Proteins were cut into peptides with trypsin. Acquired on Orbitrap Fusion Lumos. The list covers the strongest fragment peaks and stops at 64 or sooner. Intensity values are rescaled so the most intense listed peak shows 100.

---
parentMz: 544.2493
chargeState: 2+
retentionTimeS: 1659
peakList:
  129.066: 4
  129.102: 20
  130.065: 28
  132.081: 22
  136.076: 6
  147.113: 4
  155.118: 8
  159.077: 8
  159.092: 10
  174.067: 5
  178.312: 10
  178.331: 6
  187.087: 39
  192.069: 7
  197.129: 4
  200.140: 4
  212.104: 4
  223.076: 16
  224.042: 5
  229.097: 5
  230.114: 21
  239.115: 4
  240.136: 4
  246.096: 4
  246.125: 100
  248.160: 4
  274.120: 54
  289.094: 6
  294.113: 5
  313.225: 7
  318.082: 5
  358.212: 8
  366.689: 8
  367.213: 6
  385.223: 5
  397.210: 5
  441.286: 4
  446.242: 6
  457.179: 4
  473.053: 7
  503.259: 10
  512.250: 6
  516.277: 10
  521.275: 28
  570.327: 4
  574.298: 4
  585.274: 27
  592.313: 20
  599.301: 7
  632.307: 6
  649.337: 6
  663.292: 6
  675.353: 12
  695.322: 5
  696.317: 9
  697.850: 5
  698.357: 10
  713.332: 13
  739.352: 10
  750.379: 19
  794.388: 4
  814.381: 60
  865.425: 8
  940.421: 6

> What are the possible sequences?
SWTQKYAM[+15.9949]G (confidence 0.99)

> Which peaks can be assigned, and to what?
mz,ion
223.076,y2
294.113,y3
457.179,y4
585.274,y5
713.332,y6
814.381,y7
274.120,b2
794.388,b6
865.425,b7
159.077,y2-CH4SO
230.114,y3-CH4SO
521.275,y5-CH4SO
649.337,y6-CH4SO
750.379,y7-CH4SO
246.125,a2
512.250,precursor-CH4SO²⁺
358.212,TQK internal
136.076,immonium Y
159.092,immonium W

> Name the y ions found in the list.
y2, y3, y4, y5, y6 and y7.

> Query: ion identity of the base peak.
The peak at m/z 246.125 is assigned to a2, which represents the first 2 residues (SW), charge 1+, minus CO.